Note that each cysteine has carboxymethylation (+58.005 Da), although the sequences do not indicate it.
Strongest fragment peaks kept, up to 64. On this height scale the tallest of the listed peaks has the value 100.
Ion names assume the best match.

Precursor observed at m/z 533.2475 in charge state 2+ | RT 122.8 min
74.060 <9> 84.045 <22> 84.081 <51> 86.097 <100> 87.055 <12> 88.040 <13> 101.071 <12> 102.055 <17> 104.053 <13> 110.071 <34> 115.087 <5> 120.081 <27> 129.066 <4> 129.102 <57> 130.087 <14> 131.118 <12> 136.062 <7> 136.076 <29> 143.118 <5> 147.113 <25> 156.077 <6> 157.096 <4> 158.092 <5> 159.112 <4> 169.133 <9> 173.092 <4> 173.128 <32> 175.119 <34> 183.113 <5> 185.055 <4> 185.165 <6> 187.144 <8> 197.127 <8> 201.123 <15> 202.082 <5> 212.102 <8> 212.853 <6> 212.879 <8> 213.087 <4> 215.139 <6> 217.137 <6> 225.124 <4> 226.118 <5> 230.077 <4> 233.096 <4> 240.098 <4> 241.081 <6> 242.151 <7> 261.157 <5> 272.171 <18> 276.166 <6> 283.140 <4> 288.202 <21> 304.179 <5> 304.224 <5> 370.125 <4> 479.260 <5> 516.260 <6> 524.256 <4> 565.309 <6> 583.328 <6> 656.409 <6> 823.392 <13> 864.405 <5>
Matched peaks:
- 147.113: y1
- 261.157: y2
- 479.260: y4
- 230.077: b2
- 129.102: y1-H2O
- 130.087: y1-NH3
- 87.055: a1
- 202.082: a2
- 84.045: imm. E-H2O
- 84.081: imm. K-NH3
- 86.097: imm. L/I
- 88.040: imm. D
- 102.055: imm. E
- 120.081: imm. F
Putative peptide: NDDELAFNK
Estimated confidence: 60%
Lower-ranked matches: n/a
Neutral mass: 1064.480 Da

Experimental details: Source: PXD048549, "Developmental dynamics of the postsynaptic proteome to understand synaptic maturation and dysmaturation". The study's record names Callithrix jacchus and Mus musculus. Conditions of this sample: health: normal; time: adult; extract: postsynaptic density fraction. Protease used: trypsin. Peptides were fragmented with HCD and the spectra were recorded on Q Exactive HF-X.